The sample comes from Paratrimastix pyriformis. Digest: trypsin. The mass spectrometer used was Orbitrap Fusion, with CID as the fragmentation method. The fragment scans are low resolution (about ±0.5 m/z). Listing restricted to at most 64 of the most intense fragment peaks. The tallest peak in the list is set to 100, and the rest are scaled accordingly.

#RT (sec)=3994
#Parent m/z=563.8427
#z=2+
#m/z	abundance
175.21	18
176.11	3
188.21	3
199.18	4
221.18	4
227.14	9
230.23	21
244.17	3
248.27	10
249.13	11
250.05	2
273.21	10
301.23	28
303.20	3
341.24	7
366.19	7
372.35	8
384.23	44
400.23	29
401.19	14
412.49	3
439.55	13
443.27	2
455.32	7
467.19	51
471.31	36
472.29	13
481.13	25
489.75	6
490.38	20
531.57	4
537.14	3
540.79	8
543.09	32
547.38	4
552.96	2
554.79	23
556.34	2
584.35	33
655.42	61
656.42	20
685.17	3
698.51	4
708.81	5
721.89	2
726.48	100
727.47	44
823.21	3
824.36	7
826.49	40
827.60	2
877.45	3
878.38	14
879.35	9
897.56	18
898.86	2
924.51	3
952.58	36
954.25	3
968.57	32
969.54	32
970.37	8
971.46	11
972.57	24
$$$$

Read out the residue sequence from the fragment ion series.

With m/z 563.8427 and charge 2+, the precursor has a neutral mass of 1125.671 Da.

y ions in order from the C-terminus, measured from water plus a proton (19.018):
y1 175.21: +156.19 = R
y3 401.19: +225.98 = a gap that may be E + P, or L/I + L/I (this step gives no order)
y4 472.29: +71.10 = A
y6 656.42: +184.13 = a gap that may be A + L/I, or P + S (this step gives no order)
y7 727.47: +71.05 = A
y8 826.49: +99.02 = V
The gap from the last y ion to the whole peptide (MH+) is 300.19, which corresponds to A with the terminal +229.16

We read the b series from the N-terminus, starting from a proton (1.007):
b1 301.23: +300.22 = A with the terminal +229.16
b2 400.23: +99.00 = V
b3 471.31: +71.08 = A
b4 584.35: +113.04 = L/I
b5 655.42: +71.07 = A
b6 726.48: +71.06 = A
b8 952.58: +226.10 = a gap that may be E + P, or L/I + L/I (this step gives no order)
MH+ less water exceeds the last b ion by 156.09, corresponding to R

Together the steps give (+229.16)-AVALAA[226.10]R, with each open stretch written as its mass. Leu and Ile weigh the same, so both are written L.

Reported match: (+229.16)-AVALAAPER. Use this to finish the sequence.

The gap of 226.10 is PE, calculated 226.095.
Peptide mass: 1125.671 Da (calculated).

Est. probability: 0.99
Ion assignments:
y1+: 175.21
a1+: 273.21
b1+: 301.23
a2+: 372.35
y3-NH3+: 384.23
b2+: 400.23
y3+: 401.19
a3+: 443.27
y4-NH3+: 455.32
b3+: 471.31
y4+: 472.29
precursor-H2O++: 554.79
b4+: 584.35
b5+: 655.42
y6+: 656.42
a6+: 698.51
b6+: 726.48
y7+: 727.47
y8+: 826.49
y8+ isotope: 827.60
b8+: 952.58